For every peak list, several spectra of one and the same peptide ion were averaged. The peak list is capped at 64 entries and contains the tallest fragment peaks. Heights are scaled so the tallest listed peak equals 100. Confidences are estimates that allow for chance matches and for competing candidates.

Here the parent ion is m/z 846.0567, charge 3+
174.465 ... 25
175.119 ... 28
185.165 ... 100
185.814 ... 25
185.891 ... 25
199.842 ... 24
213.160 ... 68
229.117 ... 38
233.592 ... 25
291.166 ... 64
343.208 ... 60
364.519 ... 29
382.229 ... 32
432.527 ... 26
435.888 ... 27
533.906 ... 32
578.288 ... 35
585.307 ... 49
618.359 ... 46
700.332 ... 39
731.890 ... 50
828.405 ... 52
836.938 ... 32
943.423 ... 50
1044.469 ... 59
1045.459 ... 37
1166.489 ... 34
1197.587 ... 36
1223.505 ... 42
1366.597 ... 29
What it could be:
- LVAMG[Oxidation]GIGHT[Oxidation]SC[Carbamidomethyl]LYTDQDNQPAR, 90%
PTMs: oxidation on G5, oxidation on T10 and carbamidomethylation on C12
Formula: C104H166N32O38S2
Explained intensity: 40%
From protein: Bifunctional aldehyde-alcohol dehydrogenase AdhE (adhE, P0A9Q7)
Residues: 359-381
Matched peaks: [(175.119, "y1"), (185.165, "a2"), (213.160, "b2"), (343.208, "y3"), (585.307, "y5"), (700.332, "y6"), (943.423, "y8"), (1044.469, "y9"), (1045.459, "y9 M+1")]

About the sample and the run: Sample origin: Escherichia coli. These are HCD spectra.